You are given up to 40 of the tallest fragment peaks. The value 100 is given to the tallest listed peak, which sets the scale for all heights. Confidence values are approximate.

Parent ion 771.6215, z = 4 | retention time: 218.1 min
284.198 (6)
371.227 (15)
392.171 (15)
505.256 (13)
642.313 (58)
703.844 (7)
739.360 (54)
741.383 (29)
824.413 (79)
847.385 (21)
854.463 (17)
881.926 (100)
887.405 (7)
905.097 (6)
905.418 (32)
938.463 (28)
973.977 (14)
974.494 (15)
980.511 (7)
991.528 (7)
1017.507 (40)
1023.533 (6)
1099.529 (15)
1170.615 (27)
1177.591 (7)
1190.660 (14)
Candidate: IAVSPMC(cam)QYSAIDGLANDWHLVHLGC(cam)R
Probability correct: 99%
Chemical formula: C134H207N39O39S3
Calculated monoisotopic mass: 3082.4576 Da
Precursor error: -0.2 ppm
Intensity explained: 81%
Cleavages seen: 17 of 26
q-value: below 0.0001
Species: Pseudomonas putida
Order not fixed by the main ion series: I1-V3, P5-Q8, G14-L15, N17-D18, G25-R27
Assignments:
392.171	y3
505.256	y4
642.313	y5
741.383	y6
854.463	y7
991.528	y8
1177.591	y9
703.844	y11 2+
739.360	y12 2+
824.413	y14 2+
881.926	y15 2+
938.463	y16 2+
973.977	y17 2+
1017.507	y18 2+
905.097	y23 3+
284.198	b3
371.227	b4
887.405	b8
974.494	y8-NH3

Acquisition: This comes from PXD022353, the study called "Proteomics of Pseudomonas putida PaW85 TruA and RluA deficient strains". Organism(s): Pseudomonas putida KT2440. Conditions of this sample: strain: PaW85 (KT2440 isogenic); material: whole cells; genotype: rluA deletion; medium: M9 glucose + casamino acids; time: mid-log phase. The sample was digested using trypsin. Instrument = LTQ Orbitrap XL.